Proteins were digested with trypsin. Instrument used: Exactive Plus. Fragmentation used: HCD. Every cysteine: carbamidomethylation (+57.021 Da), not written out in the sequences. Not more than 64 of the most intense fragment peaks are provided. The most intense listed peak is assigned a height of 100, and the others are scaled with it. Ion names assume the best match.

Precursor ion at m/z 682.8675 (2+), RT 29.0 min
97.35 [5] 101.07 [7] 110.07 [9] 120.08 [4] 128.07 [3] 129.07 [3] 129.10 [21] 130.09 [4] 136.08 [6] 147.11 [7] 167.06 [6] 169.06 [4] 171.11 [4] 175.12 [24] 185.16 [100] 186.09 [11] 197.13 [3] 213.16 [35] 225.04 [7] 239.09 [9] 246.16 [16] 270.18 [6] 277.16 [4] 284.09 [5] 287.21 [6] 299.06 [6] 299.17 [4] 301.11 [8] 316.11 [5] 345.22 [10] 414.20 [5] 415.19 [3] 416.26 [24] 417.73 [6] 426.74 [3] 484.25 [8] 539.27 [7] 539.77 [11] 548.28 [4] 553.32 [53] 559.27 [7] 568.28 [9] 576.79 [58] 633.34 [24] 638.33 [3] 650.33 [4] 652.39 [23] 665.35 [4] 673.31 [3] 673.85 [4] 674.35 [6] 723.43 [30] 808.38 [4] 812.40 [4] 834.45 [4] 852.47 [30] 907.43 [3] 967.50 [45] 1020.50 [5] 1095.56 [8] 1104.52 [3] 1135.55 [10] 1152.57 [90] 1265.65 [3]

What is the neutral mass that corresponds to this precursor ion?
Neutral mass = 2 × (m/z − 1.00728) = 1363.720 Da.

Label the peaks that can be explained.
101.07: imm(Q)
110.07: imm(H)
171.11: internal IG
175.12: y1
185.16: a2
186.09: internal GQ
213.16: b2
246.16: y2
270.18: b3
299.17: internal IGQ
301.11: internal GQD
316.11: internal DEA
345.22: y3
414.20: internal IGQD
416.26: y4
417.73: y8-H2O 2+
426.74: y8 2+
484.25: y9 2+
539.27: y10-H2O 2+
539.77: y10-NH3 2+
548.28: y10 2+
553.32: y5
568.28: y11-NH3 2+
576.79: y11 2+
633.34: y12 2+
652.39: y6
674.35: p-NH3 2+
723.43: y7
834.45: y8-H2O
852.47: y8
967.50: y9
1020.50: b10
1095.56: y10
1135.55: y11-NH3
1152.57: y11
1265.65: y12

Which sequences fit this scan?
* VIGQDEAVHAVAR (almost certain)

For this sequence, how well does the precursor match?
Against the calculated m/z of 682.8677, the error is -0.3 ppm.

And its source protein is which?
ATPases with chaperone activity, ATP-binding subunit (Moth_0162, Q2RM39), residues 541 to 553; the same sequence is also encoded elsewhere (other genes: 1).

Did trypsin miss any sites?
Count: 0.

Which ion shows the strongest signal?
mz=185.16; ion=a2; description=the first 2 residues (VI), charge 1+, minus CO